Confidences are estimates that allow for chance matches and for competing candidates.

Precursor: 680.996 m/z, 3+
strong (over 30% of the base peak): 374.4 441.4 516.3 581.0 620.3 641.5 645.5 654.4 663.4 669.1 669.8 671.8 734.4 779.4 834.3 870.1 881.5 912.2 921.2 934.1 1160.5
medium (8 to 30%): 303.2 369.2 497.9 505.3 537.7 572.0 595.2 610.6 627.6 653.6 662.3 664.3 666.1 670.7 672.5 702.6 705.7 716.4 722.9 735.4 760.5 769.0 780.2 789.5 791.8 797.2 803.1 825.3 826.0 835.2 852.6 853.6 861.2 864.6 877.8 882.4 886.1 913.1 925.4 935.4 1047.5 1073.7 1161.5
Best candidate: SLSSGSLQTDALFNDMAQR, probability 0.99
Monoisotopic mass: 2039.9582 Da | Explained intensity: 52% | Backbone bonds with an ion: 12 of 18 | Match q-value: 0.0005 | Measured neutral mass: 2039.966 Da | Order not fixed by the main ion series: S1-L2, S4-L7, T9-A11
Peaks accounted for:
- 303.2: y2
- 374.4: y3
- 441.4: y7++
- 497.9: y8++
- 505.3: y4
- 572.0: b12-H2O++
- 581.0: b12++
- 620.3: y5
- 641.5: y11++
- 645.5: b13-H2O++
- 654.4: b13++
- 702.6: b14-H2O++
- 705.7: y12++
- 716.4: y6-H2O
- 734.4: y6
- 735.4: y6 iso1
- 760.5: b8
- 769.0: b15++
- 834.3: b16++ or y15++
- 870.1: b17++
- 877.8: y16++
- 881.5: y7
- 882.4: y7 iso1
- 921.2: y17++
- 934.1: b18++
- 1047.5: b11
- 1160.5: b12
- 1161.5: b12 iso1

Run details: The sample material stems from Magallana gigas. The sample: material: gill mitochondria. The peptides result from digestion with trypsin. Precursors were fragmented using CID. Fragment m/z values are accurate only to about 0.5.